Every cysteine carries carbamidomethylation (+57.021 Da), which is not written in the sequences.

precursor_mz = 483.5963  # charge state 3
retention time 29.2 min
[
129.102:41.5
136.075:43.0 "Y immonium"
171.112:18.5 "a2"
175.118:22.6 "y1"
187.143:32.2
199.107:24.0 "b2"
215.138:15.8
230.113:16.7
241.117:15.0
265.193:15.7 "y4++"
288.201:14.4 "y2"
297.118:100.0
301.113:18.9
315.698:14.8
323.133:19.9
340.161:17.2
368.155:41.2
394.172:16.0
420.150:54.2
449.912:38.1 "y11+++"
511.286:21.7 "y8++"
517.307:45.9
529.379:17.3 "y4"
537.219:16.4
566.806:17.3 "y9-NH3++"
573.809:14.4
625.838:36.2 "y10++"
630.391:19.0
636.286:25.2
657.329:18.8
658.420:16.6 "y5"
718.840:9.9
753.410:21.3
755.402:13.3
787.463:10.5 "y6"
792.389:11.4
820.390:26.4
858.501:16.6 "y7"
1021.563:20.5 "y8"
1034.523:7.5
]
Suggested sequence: TPTQYAEEIKIR, probability 0.99
Chemical formula: C64H105N17O21 | Monoisotopic mass: 1447.7671 Da | Mass error: -0.0 ppm | Cleavages seen: 9 of 11 | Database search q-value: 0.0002

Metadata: The sample was digested using trypsin. Mass spectrometer Orbitrap Fusion Lumos, fragmentation HCD.